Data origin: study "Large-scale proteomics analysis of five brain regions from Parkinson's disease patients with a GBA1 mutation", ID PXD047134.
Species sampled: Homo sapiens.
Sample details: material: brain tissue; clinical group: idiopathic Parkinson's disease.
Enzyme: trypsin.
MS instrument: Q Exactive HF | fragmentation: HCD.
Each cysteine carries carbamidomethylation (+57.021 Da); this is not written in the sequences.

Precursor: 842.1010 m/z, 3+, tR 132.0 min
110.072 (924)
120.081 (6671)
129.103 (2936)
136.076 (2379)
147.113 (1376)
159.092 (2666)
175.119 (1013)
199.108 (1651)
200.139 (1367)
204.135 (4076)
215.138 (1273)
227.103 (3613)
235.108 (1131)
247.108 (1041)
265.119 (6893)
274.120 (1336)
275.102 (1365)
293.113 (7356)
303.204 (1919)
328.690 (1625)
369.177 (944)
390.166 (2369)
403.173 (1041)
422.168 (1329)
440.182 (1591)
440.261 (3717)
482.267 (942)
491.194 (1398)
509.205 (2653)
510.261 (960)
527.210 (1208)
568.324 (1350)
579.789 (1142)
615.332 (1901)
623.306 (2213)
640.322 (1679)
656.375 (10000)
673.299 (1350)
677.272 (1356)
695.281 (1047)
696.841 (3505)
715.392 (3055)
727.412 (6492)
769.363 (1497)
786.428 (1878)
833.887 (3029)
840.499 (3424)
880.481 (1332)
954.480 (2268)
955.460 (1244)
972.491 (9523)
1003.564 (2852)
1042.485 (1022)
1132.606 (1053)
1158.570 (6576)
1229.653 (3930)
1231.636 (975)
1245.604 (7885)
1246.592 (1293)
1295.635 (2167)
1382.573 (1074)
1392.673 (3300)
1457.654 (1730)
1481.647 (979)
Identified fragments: y_6 = 656.375; y_7 = 727.412; y_11 = 1229.653; b_13^2+ = 696.841; y_8 = 840.499; b_13 = 1392.673; b_15-H2O^2+ = 833.887; y_9 = 1003.564; imm. Y = 136.076; internal-PEY = 390.166; b_12 = 1295.635; y_11^2+ = 615.332; y_6^2+ = 328.690; b_8 = 880.481; a_2 = 215.138; y_10 = 1132.606; y_1 = 175.119; b_5 = 510.261
Call: LEN[-17.0265]GLIKEPCGTPEYLAPEVVGR, probability 35%; anything else, probability 65%